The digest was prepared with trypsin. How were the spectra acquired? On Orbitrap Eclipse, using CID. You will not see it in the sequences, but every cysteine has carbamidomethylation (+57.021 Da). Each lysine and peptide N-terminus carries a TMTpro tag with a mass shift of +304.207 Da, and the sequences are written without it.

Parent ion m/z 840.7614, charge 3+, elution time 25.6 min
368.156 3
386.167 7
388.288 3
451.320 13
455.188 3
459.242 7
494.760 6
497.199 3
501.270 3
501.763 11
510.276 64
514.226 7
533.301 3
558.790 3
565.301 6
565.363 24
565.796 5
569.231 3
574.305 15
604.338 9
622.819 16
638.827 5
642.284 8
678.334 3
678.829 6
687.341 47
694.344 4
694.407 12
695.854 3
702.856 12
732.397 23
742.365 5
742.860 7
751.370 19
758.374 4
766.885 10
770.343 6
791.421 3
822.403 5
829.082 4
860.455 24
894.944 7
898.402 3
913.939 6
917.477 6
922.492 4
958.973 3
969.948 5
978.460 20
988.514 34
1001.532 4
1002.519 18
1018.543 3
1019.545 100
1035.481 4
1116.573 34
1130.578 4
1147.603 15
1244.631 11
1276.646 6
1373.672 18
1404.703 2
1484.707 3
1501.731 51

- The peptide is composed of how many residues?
  17 residues.

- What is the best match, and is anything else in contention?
  NNAQQGAQQEQPNNENK [99%]

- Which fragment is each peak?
  m/z 368.156: int. QQE-H2O
m/z 386.167: int. QQE
m/z 451.320: y1
m/z 455.188: int. PNNE
m/z 501.270: y6-H2O++
m/z 501.763: y6-NH3++
m/z 510.276: y6++
m/z 514.226: int. QQEQ
m/z 533.301: b2
m/z 565.301: y7-H2O++
m/z 565.363: y2
m/z 565.796: y7-NH3++
m/z 569.231: int. PNNEN
m/z 574.305: y7++
m/z 604.338: b3
m/z 638.827: y8++
m/z 694.344: y9-NH3++
m/z 694.407: y3
m/z 702.856: y9++
m/z 732.397: b4
m/z 758.374: y10-NH3++
m/z 766.885: y10++
m/z 791.421: y4-NH3
m/z 822.403: y12-NH3++
m/z 860.455: b5
m/z 894.944: y13++
m/z 917.477: b6
m/z 922.492: y5
m/z 958.973: y14++
m/z 988.514: b7
m/z 1001.532: y6-H2O
m/z 1002.519: y6-NH3
m/z 1019.545: y6
m/z 1116.573: b8
m/z 1130.578: y7-NH3
m/z 1147.603: y7
m/z 1244.631: b9
m/z 1276.646: y8
m/z 1373.672: b10
m/z 1404.703: y9
m/z 1484.707: b11-NH3
m/z 1501.731: b11

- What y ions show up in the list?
  y1, y2, y3, y5, y6, y7, y8, y9, y10, y13 and y14.

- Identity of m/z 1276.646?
  Ion: y8. m/z: 1276.646. Corresponds to the last 8 residues (EQPNNENK), charge 1+.